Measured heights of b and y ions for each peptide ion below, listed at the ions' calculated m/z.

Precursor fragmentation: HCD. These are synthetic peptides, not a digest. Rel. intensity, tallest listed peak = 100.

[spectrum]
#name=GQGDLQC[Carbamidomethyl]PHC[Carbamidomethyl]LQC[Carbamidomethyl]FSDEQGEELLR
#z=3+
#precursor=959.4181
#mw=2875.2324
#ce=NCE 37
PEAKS
175.119; 78 = y1 / 186.087; 88 = b2 / 243.109; 21 = b3 / 288.203; 20 = y2 / 358.136; 13 = b4 / 401.287; 42 = y3
471.220; 13 = b5 / 530.330; 50 = y4 / 599.278; 6 = b6 / 659.372; 18 = y5 / 716.394; 92 = y6 / 844.452; 52 = y7
973.495; 93 = y8 / 993.421; 9 = b9 / 1010.946; 24 = y16++ / 1059.473; 20 = y17++ / 1088.522; 55 = y9 / 1153.451; 9 = b10
1175.554; 100 = y10 / 1203.517; 6 = y19++ / 1266.535; 6 = b11 / 1322.622; 40 = y11 / 1482.653; 41 = y12 / 1610.712; 14 = y13
1723.796; 14 = y14 / 1883.826; 18 = y15

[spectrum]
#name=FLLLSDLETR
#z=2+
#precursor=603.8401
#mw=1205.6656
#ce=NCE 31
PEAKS
175.119; 11 = y1 / 261.160; 100 = b2 / 276.167; 15 = y2 / 374.244; 35 = b3 / 405.209; 8 = y3 / 518.293; 25 = y4
633.320; 19 = y5 / 720.352; 97 = y6 / 833.436; 77 = y7 / 946.520; 95 = y8 / 1059.604; 6 = y9

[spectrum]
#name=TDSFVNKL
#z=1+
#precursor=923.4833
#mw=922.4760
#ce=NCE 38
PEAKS
217.082; 96 = b2 / 260.197; 29 = y2 / 304.114; 100 = b3 / 374.240; 17 = y3 / 451.182; 13 = b4 / 473.308; 3 = y4
550.251; 3 = b5

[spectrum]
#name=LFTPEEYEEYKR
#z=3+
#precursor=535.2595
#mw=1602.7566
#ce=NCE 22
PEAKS
175.119; 1 = y1 / 233.642; 1 = y3++ / 261.160; 20 = b2 / 298.164; 1 = y4++ / 362.207; 8 = b3 / 444.217; 1 = y6++
466.277; 1 = y3 / 508.738; 1 = y7++ / 573.259; 2 = y8++ / 595.320; 1 = y4 / 621.786; 59 = y9++ / 672.309; 100 = y10++
717.345; 1 = b6 / 724.362; 1 = y5 / 745.844; 15 = y11++ / 887.426; 1 = y6 / 1016.468; 1 = y7 / 1145.511; 1 = y8
1242.564; 1 = y9

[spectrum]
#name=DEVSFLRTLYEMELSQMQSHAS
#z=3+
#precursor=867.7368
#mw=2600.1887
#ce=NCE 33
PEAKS
106.050; 5 = y1 / 245.077; 100 = b2 / 265.122; 6 = y5++ / 314.146; 33 = y3 / 344.145; 19 = b3 / 401.178; 37 = y4
431.177; 8 = b4 / 474.743; 6 = b8++ / 529.237; 28 = y5 / 612.817; 8 = b10++ / 660.277; 46 = y6 / 677.338; 23 = b11++
788.336; 20 = y7 / 807.379; 7 = b13++ / 847.431; 11 = b7 / 875.368; 84 = y8 / 948.479; 16 = b8 / 988.452; 35 = y9
1061.563; 45 = b9 / 1117.494; 15 = y10 / 1129.533; 23 = y19++ / 1224.626; 30 = b10 / 1248.535; 9 = y11 / 1248.580; 9 = b21++
1353.668; 43 = b11 / 1484.709; 7 = b12